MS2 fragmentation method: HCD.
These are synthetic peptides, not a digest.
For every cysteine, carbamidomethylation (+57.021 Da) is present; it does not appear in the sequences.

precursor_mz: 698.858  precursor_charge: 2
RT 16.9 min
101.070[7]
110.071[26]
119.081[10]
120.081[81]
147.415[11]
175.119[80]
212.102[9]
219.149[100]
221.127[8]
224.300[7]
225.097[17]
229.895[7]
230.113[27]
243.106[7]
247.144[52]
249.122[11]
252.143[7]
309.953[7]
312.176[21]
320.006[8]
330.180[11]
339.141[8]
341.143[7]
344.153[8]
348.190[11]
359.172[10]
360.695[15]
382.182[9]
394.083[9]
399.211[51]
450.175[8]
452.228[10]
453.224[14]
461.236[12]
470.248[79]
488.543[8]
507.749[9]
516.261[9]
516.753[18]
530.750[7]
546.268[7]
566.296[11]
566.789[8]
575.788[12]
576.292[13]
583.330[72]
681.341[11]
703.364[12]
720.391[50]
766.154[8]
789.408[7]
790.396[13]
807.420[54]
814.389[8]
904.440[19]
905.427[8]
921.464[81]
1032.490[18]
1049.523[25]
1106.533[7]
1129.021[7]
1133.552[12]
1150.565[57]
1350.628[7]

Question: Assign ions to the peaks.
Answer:
175.12,y1
312.18,y2
399.21,y3
470.25,y4
583.33,y5
720.39,y6
360.70,y6 2+
807.42,y7
921.46,y8
461.24,y8 2+
1049.52,y9
1150.57,y10
575.79,y10 2+
247.14,b2
348.19,b3
814.39,b7
382.18,y3-NH3
453.22,y4-NH3
566.30,y5-NH3
703.36,y6-NH3
789.41,y7-H2O
790.40,y7-NH3
904.44,y8-NH3
1032.49,y9-NH3
516.26,y9-H2O 2+
516.75,y9-NH3 2+
1133.55,y10-NH3
566.79,y10-H2O 2+
330.18,b3-H2O
219.15,a2
212.10,int. TQ-H2O
221.13,int. FT-CO
225.10,int. SH
230.11,int. TQ
249.12,int. FT
339.14,int. NSH
344.15,int. TQN
452.23,int. NSHL
101.07,Imm-Q
110.07,Imm-H
120.08,Imm-F
576.29,y10 2+ 13C

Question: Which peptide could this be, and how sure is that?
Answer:
* VFTQNSHLASHR (0.99)

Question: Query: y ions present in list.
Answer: y1, y2, y3, y4, y5, y6, y7, y8, y9 and y10.

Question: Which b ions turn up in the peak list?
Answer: b2, b3 and b7.

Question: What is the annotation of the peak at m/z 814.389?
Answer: The ion observed at m/z 814.389 is b7. It represents the first 7 residues (VFTQNSH), charge 1+.

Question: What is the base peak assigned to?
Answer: m/z 219.149 corresponds to a2, i.e. the first 2 residues (VF), charge 1+, minus CO.